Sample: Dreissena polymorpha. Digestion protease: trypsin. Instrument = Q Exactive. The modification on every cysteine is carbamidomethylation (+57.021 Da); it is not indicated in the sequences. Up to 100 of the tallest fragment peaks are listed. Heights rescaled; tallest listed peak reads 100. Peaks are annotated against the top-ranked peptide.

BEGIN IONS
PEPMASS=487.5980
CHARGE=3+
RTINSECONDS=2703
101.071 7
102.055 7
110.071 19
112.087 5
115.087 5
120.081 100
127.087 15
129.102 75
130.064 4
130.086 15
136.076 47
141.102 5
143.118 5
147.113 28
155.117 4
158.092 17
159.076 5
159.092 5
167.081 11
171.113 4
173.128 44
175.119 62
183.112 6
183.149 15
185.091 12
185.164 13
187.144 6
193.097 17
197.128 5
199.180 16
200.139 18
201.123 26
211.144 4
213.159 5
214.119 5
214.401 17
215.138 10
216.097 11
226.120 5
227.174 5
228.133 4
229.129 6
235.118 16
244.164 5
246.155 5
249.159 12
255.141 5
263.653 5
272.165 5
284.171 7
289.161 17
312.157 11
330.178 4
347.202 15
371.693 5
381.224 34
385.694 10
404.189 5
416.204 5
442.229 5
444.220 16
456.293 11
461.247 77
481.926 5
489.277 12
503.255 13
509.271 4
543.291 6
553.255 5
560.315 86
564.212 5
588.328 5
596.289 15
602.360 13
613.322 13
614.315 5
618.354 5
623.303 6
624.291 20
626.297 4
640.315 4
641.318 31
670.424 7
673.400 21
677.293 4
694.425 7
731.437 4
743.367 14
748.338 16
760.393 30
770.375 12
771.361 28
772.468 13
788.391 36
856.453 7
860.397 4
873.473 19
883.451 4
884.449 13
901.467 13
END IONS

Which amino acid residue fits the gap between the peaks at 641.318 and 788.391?
A residue mass of 147.068, that of phenylalanine (F), matches the observed gap of 147.073.

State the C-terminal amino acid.
Arginine [R].

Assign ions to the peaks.
y1 +R: 175.12
y2 +A: 246.16
y3 +T: 347.20
y4 +N: 461.25
y5 +V: 560.32
y6 +L: 673.40
b3 +QMR: 416.20
b6 +PGA: 641.32
b7 +F: 788.39
b8 +L: 901.47
y1-NH3: 158.09
y2-NH3: 229.13
y3-NH3: 330.18
y4-NH3: 444.22
y5-NH3: 543.29
b5-NH3: 553.26
b6-H2O: 623.30
b6-NH3: 624.29
b6-H2O++: 312.16
b7-H2O: 770.38
b7-NH3: 771.36
b7-H2O++: 385.69
b8-H2O: 883.45
b8-NH3: 884.45
b8-H2O++: 442.23
a1: 101.07
a6: 613.32
a7: 760.39
a8: 873.47
parent-NH3+++: 481.93
internal-LV-CO: 185.16
internal-LV: 213.16
internal-VN: 214.12
internal-NT: 216.10
internal-PGA: 226.12
imm R-NH3: 112.09
imm F: 120.08

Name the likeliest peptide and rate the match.
QMRPGAFLVNTAR - 0.99